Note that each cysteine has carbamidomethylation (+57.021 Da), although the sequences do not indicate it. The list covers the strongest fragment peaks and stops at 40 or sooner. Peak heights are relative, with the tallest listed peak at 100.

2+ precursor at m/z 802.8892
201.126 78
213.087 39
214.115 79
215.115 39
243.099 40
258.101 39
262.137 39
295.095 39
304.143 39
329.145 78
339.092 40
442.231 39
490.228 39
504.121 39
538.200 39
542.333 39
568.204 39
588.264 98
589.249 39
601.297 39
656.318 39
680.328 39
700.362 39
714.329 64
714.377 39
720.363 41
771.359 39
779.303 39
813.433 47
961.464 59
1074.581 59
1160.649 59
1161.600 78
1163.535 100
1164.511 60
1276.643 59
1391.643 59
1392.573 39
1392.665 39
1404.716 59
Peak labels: 214.115 -> b2 | 262.137 -> y2 | 329.145 -> b3 | 442.231 -> b4 | 1163.535 -> y10 | 1276.643 -> y11 | 1391.643 -> y12
Proposed peptides:
1. NVDISNLEDTEIDK 90%
Formula: C66H109N17O29 | Monoisotopic mass: 1603.7577 Da | Backbone bonds with an ion: 4 of 13 | Measured neutral mass: 1603.764 Da | Order taken from the database: N1-V2, S5-I12, D13-K14

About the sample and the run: The sample originates from Oncorhynchus mykiss. Posterior intestinal mucosa scraped, pooled from 3 fish, lysed in urea/thiourea/CHAPS buffer, FASP digestion with trypsin/Lys-C, iRT peptides spiked; microflow C18 LC on TripleTOF 5600+, information-dependent acquisition (Top-40) for library, SWATH for quantification. Sample conditions: material: posterior intestinal mucosa; treatment: mock exposure (sterile tryptic soya broth); time: 3 days post exposure; extract: FASP tryptic digest. Cleaved with trypsin. The instrument in this experiment was TripleTOF 5600.